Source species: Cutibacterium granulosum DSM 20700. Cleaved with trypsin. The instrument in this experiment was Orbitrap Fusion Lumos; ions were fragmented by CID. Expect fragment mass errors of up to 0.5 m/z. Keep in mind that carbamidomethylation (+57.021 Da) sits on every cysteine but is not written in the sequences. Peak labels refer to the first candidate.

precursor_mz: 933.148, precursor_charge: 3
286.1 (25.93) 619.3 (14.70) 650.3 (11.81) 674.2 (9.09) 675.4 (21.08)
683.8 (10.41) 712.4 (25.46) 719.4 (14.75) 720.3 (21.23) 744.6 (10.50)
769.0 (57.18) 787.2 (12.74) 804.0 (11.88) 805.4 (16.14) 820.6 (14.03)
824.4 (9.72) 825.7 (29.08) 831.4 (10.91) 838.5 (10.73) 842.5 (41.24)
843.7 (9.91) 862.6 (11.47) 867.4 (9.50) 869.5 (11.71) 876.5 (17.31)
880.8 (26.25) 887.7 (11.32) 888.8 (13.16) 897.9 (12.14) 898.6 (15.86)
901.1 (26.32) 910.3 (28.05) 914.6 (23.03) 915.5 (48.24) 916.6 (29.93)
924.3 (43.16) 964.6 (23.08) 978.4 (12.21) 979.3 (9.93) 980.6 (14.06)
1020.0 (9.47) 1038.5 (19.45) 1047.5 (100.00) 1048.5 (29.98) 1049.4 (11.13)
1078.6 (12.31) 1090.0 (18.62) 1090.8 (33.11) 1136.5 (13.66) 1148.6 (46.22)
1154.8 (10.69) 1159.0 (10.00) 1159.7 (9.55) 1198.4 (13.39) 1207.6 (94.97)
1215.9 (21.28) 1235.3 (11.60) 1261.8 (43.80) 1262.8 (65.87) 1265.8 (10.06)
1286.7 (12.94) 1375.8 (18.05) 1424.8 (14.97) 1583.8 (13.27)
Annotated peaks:
842.5	y8
1078.6	y10 +VH
880.8	y17(2+)
675.4	b6
1038.5	b9 +PHE
910.3	b17(2+)
978.4	b18(2+) +H
1090.8	b21(2+) +PGA
1262.8	b24(2+) +IDD
901.1	b17-H2O(2+)
804.0	b15(2+) or b23(3+)
824.4	y8-H2O or y23(3+)
843.7	y8+i
What it could be:
1. GRNFSLPHEPAGTIEIVHPGAIDDVR	0.90
Monoisotopic mass: 2796.4307 Da
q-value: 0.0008
Order not shown by the fragments: G1-L6, P7-E9, P10-I16, P19-A21, I22-D24, V25-R26